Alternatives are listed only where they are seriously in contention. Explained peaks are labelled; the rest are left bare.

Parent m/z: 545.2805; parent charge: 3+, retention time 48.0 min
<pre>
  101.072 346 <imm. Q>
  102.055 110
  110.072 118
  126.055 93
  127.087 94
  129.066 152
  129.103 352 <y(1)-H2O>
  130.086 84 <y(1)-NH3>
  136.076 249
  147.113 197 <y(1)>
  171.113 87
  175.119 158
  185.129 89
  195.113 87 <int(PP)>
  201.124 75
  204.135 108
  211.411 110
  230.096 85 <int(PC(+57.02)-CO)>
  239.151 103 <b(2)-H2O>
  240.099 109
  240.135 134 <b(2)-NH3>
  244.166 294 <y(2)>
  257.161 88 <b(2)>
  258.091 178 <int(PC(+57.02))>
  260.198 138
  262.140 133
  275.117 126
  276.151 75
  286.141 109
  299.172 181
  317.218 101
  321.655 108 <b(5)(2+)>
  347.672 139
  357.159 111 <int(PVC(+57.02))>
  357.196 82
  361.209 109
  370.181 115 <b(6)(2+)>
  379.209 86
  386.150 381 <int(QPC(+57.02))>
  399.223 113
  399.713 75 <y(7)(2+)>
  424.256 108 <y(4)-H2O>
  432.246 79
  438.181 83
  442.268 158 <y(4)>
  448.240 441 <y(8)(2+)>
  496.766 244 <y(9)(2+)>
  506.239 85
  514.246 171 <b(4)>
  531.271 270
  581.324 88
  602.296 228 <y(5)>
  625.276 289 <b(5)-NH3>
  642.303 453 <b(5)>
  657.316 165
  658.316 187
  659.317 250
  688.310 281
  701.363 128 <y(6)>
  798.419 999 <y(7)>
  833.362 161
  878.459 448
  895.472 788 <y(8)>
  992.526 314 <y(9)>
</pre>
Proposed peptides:
* KQPC(+57.02)QPPPVC(+57.02)PTPK | 99%
Elemental formula: C71H116N20O20S2
Error: +4.9 ppm
Matched intensity: 58%
Cleavages seen: 10 of 13
Order not fixed by the main ion series: K1-Q2, P3-C4, P11-T12

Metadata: Organism(s): Homo sapiens. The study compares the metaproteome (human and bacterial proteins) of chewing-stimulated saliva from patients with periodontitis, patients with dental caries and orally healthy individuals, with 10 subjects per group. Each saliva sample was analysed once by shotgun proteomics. Conditions of this sample: material: stimulated saliva; extract: LysC and trypsin digest; method: nano-LC C18 reversed phase, Q Exactive HF, top12 DDA HCD. Fragmentation technique: HCD.